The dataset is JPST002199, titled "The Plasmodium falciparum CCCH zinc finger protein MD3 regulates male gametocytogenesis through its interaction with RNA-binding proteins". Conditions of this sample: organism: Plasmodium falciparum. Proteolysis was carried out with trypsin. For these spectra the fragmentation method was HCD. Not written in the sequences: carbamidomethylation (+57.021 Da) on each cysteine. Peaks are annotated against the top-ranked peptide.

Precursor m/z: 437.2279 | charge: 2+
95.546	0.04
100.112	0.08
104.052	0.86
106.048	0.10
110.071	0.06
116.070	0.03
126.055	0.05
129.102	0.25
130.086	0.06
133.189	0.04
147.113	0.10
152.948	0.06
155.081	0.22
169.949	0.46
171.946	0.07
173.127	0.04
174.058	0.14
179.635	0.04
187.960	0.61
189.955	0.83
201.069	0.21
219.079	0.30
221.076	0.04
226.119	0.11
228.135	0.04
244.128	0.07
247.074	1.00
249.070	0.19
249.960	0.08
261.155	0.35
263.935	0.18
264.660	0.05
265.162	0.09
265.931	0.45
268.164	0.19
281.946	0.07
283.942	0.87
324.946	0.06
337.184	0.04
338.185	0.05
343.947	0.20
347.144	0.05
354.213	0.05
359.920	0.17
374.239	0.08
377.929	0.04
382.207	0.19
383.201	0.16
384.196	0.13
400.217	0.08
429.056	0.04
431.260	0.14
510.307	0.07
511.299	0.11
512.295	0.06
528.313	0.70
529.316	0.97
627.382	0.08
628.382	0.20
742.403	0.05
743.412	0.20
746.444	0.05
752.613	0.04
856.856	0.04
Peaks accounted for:
147.11: y(1)
261.16: y(2)
374.24: y(3)
431.26: y(4)
528.31: y(5)
264.66: y(5) 2+
627.38: y(6)
742.40: y(7)
247.07: b(2)
129.10: y(1)-H2O
130.09: y(1)-NH3
244.13: y(2)-NH3
219.08: a(2)
268.16: PGL internal
382.21: PGLN internal
104.05: imm. M
Interpretation: MDVPGLNK (confidence 0.99)
Chemical formula: C37H64N10O12S
Monoisotopic mass: 872.4426 Da
Error: -1.5 ppm
Observed mass: 872.441 Da